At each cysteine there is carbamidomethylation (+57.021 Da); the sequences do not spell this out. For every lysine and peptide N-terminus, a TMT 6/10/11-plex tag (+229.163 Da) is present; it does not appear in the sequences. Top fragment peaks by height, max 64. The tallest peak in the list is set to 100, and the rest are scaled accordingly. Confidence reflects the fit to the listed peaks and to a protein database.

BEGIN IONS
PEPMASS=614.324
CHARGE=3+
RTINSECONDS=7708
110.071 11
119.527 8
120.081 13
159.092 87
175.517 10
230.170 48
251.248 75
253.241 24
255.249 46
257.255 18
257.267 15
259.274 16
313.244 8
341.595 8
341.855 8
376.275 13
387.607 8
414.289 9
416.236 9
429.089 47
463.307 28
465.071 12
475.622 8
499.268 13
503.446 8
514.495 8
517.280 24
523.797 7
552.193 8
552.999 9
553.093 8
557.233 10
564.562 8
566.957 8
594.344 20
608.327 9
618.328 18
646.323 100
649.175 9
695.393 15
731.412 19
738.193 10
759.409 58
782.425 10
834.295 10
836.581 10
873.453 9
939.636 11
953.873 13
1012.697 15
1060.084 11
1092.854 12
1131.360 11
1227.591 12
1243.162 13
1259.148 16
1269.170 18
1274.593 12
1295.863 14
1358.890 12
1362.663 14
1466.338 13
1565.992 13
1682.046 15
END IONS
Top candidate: DATELWNSTMSK [99%]
Modified residues: only the fixed ones
Molecular formula: C74[13C]8H131N17[15N]2O26S
Calculated mass: 1839.9442 Da
Intensity explained: 40%
Bonds covered: 9 of 11
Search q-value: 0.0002
Protein's organism: Cyprinodon variegatus
Neutral mass: 1839.950 Da
Marked peaks: {"159.09": "immonium W", "230.17": "intact tag", "376.28": "y1", "416.24": "b2", "463.31": "y2", "499.27": "b3-18", "517.28": "b3", "594.34": "y3", "618.33": "a4", "646.32": "b4", "695.39": "y4", "731.41": "a5", "759.41": "b5", "782.43": "y5"}

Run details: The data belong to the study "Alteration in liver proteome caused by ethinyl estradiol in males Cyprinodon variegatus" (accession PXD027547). Sample from Cyprinodon variegatus. Sample conditions: run type: fraction series; material: liver; sex: male; TMT mix: 5 ethinyl estradiol 100 ng/L pools and 5 solvent control (DMSO) pools; time: 7 days exposure. Protease for the digest: trypsin. Instrument used: LTQ Orbitrap Elite.